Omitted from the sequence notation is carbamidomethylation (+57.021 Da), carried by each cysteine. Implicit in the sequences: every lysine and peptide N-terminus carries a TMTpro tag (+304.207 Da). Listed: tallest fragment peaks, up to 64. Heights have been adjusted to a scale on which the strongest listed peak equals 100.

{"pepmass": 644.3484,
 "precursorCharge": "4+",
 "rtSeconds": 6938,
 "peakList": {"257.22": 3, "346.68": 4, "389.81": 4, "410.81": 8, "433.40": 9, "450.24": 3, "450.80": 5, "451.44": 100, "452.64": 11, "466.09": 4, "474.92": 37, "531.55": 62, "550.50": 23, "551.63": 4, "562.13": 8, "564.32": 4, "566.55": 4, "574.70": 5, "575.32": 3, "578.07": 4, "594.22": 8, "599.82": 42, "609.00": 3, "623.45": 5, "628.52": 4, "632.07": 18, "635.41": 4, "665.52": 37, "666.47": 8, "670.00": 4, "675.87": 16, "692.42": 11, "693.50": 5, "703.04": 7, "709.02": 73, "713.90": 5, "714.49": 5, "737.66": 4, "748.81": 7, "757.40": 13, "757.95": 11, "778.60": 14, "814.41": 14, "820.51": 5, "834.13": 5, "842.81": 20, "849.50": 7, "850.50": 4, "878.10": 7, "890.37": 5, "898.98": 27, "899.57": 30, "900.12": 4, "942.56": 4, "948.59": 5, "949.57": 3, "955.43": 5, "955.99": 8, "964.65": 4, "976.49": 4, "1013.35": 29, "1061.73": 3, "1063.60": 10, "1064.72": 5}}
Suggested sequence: QMQQQLSDYEQLLDVK
How sure: near certain
Not ruled out: none in contention
Chemical formula: C100[13C]14H186N24[15N]4O36S; Calculated monoisotopic mass: 2573.3656 Da; Matched intensity: 56%; Bond coverage: 11 of 15; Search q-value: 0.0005; Protein match: Lamin-B1 (Lmnb1, P14733); Residues: 353-368; Species: Mus musculus; Neutral mass: 2573.364 Da; Specificity: one end was not made by the enzyme
What each peak is:
y4 2+	389.81
b1	433.40
y1	451.44
y1 isotope	452.64
b5 2+	474.92
b6 2+	531.55
y2	550.50
y2 isotope	551.63
b2	564.32
b8-H2O 2+	623.45
y3	665.52
y3 isotope	666.47
b3	692.42
b3 isotope	693.50
y10 2+	757.40
y4	778.60
y11 2+	814.41
b4	820.51
b11 2+	842.81
y12 2+	878.10
b12 2+	898.98
b5	948.59
b5 isotope	949.57
b14 2+	1013.35
b6	1061.73

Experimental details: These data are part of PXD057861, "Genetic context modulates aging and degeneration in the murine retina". Species: Mus musculus. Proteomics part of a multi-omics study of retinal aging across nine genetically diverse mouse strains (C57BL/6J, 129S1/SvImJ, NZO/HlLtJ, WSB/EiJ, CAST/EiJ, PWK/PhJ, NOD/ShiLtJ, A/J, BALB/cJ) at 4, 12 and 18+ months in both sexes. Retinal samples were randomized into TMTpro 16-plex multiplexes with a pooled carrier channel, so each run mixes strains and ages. Conditions of this sample: material: retina; mixed conditions: nine mouse strains at 4, 12 and 18 months, both sexes, plus pooled carrier channel. The peptides come from proteins digested with trypsin. These are CID spectra acquired on Orbitrap Eclipse. Fragment m/z values are accurate only to about 0.5.